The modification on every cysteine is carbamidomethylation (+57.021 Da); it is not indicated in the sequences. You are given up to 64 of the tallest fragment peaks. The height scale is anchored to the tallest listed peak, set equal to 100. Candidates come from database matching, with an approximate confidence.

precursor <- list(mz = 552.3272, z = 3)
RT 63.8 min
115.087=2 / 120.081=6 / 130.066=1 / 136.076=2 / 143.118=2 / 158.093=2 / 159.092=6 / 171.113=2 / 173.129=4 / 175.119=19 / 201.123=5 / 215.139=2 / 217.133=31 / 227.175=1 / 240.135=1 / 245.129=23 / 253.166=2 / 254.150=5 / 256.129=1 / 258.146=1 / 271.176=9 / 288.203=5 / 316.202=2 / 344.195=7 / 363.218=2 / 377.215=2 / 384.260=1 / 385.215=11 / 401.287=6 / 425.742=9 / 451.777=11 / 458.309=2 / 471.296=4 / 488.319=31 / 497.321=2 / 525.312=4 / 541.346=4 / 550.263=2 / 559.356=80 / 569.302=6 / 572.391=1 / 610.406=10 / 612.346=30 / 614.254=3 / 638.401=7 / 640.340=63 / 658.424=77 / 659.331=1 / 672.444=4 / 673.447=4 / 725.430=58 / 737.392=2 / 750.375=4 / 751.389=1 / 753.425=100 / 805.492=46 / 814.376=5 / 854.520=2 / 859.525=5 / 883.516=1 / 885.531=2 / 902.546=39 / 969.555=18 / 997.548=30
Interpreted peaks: 175.119 [y1 +R], 288.203 [y2 +I], 401.287 [y3 +L], 488.319 [y4 +S], 559.356 [y5 +A], 658.424 [y6 +V], 805.492 [y7 +F], 902.546 [y8 +P], 451.777 [y8(2+)], 385.215 [b3 +DLR], 569.302 [b5 +PS], 640.340 [b6 +A], 753.425 [b7 +L], 377.215 [b7(2+)], 425.742 [b8(2+) +P], 997.548 [b9 +F], 158.093 [y1-NH3], 271.176 [y2-NH3], 384.260 [y3-NH3], 471.296 [y4-NH3], 541.346 [y5-H2O], 201.123 [a2], 612.346 [a6], 725.430 [a7], 969.555 [a9], 143.118 [int. VA-CO], 171.113 [int. VA], 217.133 [int. PF-CO], 227.175 [int. LI], 240.135 [int. VAS-H2O], 245.129 [int. PF], 256.129 [int. PSA], 258.146 [int. VAS], 344.195 [int. PFV], 120.081 [imm(F)]
Potential peptides: {"DLRPSALPFVASLIR": "99%"}
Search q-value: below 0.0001 | Taxon: Homo sapiens | Residues the ladder does not order: D1-R3, P4-S5

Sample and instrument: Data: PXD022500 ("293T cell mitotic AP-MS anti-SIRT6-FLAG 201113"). Source species: Homo sapiens. Sample conditions: strain: HEK293T; material: cells; treatment: paclitaxel (mitotic arrest); time: mitosis; medium: DMEM with 10% fetal bovine serum; extract: anti-FLAG immunoprecipitation, in-gel digest. The proteins underwent trypsin digestion. Mass spectrometer Q Exactive HF, fragmentation HCD.